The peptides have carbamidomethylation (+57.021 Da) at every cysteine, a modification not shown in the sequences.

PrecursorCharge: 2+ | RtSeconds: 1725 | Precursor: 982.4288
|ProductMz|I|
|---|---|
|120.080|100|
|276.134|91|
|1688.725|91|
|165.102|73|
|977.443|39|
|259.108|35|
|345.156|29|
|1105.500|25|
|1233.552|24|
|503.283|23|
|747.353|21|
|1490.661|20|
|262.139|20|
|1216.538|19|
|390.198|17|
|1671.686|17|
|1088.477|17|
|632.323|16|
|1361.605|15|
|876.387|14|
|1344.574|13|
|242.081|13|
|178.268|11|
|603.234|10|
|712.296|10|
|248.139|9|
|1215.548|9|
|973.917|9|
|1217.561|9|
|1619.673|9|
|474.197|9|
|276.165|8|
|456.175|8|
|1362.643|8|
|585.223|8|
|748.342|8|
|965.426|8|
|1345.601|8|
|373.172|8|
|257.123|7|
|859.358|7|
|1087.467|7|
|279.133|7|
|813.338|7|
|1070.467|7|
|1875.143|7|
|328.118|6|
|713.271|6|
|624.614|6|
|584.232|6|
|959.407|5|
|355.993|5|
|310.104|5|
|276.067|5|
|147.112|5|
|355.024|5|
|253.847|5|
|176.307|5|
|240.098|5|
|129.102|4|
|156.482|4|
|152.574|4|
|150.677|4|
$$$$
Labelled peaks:
* 147.112 = y1+
* 262.139 = y2+
* 390.198 = y3+
* 503.283 = y4+
* 632.323 = y5+
* 747.353 = y6+
* 876.387 = y7+
* 977.443 = y8+
* 1105.500 = y9+
* 1233.552 = y10+
* 1361.605 = y11+
* 1490.661 = y12+
* 1688.725 = y14+
* 276.134 = b2+
* 474.197 = b4+
* 603.234 = b5+
* 859.358 = b7+
* 129.102 = y1-H2O+
* 373.172 = y3-NH3+
* 1215.548 = y10-H2O+
* 1216.538 = y10-NH3+
* 1344.574 = y11-NH3+
* 1671.686 = y14-NH3+
* 259.108 = b2-NH3+
* 345.156 = b3-H2O+
* 585.223 = b5-H2O+
* 248.139 = a2+
* 973.917 = precursor-NH3++
* 257.123 = internal-QQ
* 456.175 = internal-QSE(-18.01)E
* 120.080 = F immonium
Proposed sequence: FQSE(-18.01)EQQQTEDELQDK
P(correct): 0.45
Runners-up: FQS(-18.01)EEQQQTEDELQDK (0.40)
Species: Bos taurus
Neutral mass: 1962.843 Da

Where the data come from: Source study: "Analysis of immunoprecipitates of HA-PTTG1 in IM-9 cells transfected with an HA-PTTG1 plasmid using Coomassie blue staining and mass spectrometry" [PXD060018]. The sample originates from Homo sapiens. Anti-HA immunoprecipitation from IM-9 cells transfected with HA-PTTG1; SDS-PAGE, Coomassie-stained bands excised, alkylated, trypsin-digested; nano-LC-MS/MS on LTQ Orbitrap with 1100 HPLC. Conditions of this sample: strain: IM-9; material: cells; genotype: overexpression of HA-PTTG1; treatment: anti-HA immunoprecipitation (bait HA-PTTG1); extract: anti-HA agarose immunoprecipitate, SDS-PAGE gel bands. Proteolysis was carried out with trypsin. For these measurements the instrument was LTQ Orbitrap and fragmentation was done by HCD.